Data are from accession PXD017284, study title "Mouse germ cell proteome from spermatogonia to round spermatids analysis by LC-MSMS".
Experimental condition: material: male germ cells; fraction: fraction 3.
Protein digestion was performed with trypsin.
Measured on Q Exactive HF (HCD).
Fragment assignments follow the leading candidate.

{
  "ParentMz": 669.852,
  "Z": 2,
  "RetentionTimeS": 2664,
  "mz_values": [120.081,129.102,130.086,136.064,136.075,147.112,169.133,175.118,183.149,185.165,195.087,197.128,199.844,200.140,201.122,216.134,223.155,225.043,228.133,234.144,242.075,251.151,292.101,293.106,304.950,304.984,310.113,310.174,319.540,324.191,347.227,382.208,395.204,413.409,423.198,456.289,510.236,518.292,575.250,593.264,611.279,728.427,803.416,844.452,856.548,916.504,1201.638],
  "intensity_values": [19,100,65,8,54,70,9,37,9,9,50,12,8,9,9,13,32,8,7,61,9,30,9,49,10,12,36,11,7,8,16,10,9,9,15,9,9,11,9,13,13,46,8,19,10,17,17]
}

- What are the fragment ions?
  y1 +K: 147.112
y2 +S: 234.144
y3 +L: 347.227
y5 +GN: 518.292
y7 +PL: 728.427
y9 +ST: 916.504
y12 +GDI: 1201.638
b2 +HG: 195.087
b3 +D: 310.113
b4 +I: 423.198
b6 +ST: 611.279
y1-18: 129.102
y1-17: 130.086
y2-18: 216.134
b3-18: 292.101
b6-18: 593.264
a4: 395.204
internal-NL-28: 200.140
internal-IS: 201.122
internal-NL: 228.133
internal-PLGN: 382.208

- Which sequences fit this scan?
  1. HGDISTPLGNLSK, confident

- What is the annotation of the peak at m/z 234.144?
  Peak at m/z 234.144, assigned y2: the last 2 residues (SK), charge 1+.

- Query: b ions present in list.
  b2, b3, b4 and b6.